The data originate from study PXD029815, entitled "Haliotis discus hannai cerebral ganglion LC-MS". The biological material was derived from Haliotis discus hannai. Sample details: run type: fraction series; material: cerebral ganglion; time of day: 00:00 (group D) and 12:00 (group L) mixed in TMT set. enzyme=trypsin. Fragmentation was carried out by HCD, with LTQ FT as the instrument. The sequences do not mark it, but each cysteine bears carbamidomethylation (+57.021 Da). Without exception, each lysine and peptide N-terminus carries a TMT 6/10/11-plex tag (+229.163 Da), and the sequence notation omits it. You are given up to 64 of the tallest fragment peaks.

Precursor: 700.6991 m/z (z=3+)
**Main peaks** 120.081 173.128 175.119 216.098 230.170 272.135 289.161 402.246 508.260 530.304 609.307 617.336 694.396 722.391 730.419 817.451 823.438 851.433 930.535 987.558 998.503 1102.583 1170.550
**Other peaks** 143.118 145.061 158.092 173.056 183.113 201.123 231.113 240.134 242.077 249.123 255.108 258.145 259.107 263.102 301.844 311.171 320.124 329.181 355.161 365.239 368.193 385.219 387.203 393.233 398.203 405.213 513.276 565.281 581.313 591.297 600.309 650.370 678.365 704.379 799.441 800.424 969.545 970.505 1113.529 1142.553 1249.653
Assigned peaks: y1+ = 175.119, y2+ = 289.161, y3+ = 402.246, y4+ = 530.304, y5+ = 617.336, y6+ = 730.419, y7+ = 817.451, y8+ = 930.535, y9+ = 987.558, y10+ = 1102.583, y11+ = 1249.653, b1+ = 393.233, b2+ = 508.260, b3+ = 609.307, b4+ = 722.391, b5+ = 851.433, b6+ = 998.503, b7+ = 1113.529, b8+ = 1170.550, y1-NH3+ = 158.092, y2-NH3+ = 272.135, y3-NH3+ = 385.219, y4-NH3+ = 513.276, y5-NH3+ = 600.309, y7-H2O+ = 799.441, y7-NH3+ = 800.424, y9-H2O+ = 969.545, b3-H2O+ = 591.297, b4-H2O+ = 704.379, a1+ = 365.239, a3+ = 581.313, a4+ = 694.396, a5+ = 823.438, a6+ = 970.505, a8+ = 1142.553, int N(+0.98)G-CO = 145.061, int N(+0.98)G = 173.056, int LS-CO = 173.128, int LS-H2O = 183.113, int LS = 201.123, int SQ = 216.098, int GLS-H2O = 240.134, int GLS = 258.145, int FN(+0.98) = 263.102, int ISQ-H2O = 311.171, int FN(+0.98)G = 320.124, int ISQ = 329.181, imm(F) = 120.081, intact tag = 230.170
Sequences that fit:
1. YDTLEFN(+0.98)GLSISQLNR, near certain, 99%
Modifications: deamidation on N7
Calculated monoisotopic mass: 2099.0738 Da
Error: +0.8 ppm
Matched intensity: 93%
Bonds covered: 15 of 15
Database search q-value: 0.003
Protein match: Hemocyanin type 1 (A0A7R6RYX0)
Measured neutral mass: 2099.075 Da